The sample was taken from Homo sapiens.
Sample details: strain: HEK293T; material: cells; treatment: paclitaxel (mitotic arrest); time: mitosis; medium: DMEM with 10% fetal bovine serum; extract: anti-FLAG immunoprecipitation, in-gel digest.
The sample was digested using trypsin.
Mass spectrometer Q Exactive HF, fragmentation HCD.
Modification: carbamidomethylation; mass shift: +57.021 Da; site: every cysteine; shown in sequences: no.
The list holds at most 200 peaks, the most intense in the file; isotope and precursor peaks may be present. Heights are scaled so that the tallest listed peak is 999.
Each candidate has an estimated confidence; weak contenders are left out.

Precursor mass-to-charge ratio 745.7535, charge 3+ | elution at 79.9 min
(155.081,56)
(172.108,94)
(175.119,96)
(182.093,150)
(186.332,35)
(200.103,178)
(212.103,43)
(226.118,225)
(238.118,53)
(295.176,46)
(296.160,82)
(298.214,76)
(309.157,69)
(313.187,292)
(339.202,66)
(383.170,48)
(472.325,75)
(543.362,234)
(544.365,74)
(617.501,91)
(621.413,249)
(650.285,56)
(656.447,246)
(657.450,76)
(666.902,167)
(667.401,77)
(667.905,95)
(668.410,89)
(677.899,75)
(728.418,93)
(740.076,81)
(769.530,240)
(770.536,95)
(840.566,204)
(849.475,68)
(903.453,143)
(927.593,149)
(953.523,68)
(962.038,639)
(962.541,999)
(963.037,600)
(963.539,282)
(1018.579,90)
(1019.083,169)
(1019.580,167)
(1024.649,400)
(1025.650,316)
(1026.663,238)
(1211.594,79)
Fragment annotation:
m/z 175.119: y1+
m/z 472.325: y4+
m/z 543.362: y5+
m/z 656.447: y6+
m/z 769.530: y7+
m/z 840.566: y8+
m/z 927.593: y9+
m/z 1024.649: y10+
m/z 666.902: y13++
m/z 849.475: y16++
m/z 962.038: y18++
m/z 1018.579: y19++
m/z 200.103: b2+
m/z 313.187: b3+
m/z 903.453: b8+
m/z 1211.594: b11+
m/z 953.523: y18-NH3++
m/z 182.093: b2-H2O+
m/z 295.176: b3-H2O+
m/z 296.160: b3-NH3+
m/z 172.108: a2+
m/z 740.076: precursor-NH3+++
m/z 212.103: int. PN
m/z 226.118: int. PQ
m/z 298.214: int. ALL
m/z 309.157: int. PPN
m/z 339.202: int. LPQ
m/z 544.365: y5+ M+1
m/z 657.450: y6+ M+1
m/z 667.401: y13++ M+1
m/z 667.905: y13++ M+2
m/z 668.410: y13++ M+3
m/z 770.536: y7+ M+1
m/z 962.541: y18++ M+1
m/z 963.037: y18++ M+2
m/z 963.539: y18++ M+3
m/z 1019.083: y19++ M+1
m/z 1019.580: y19++ M+2
m/z 1025.650: y10+ M+1
Candidate sequences: {"QALPQLETPPNPSALLALLAR plus a sodium ion in place of a proton (+21.982 Da), site not determined": "90%"}
From protein: Calmodulin-regulated spectrin-associated protein 3 (CAMSAP3, Q9P1Y5)
Precursor neutral mass: 2234.239 Da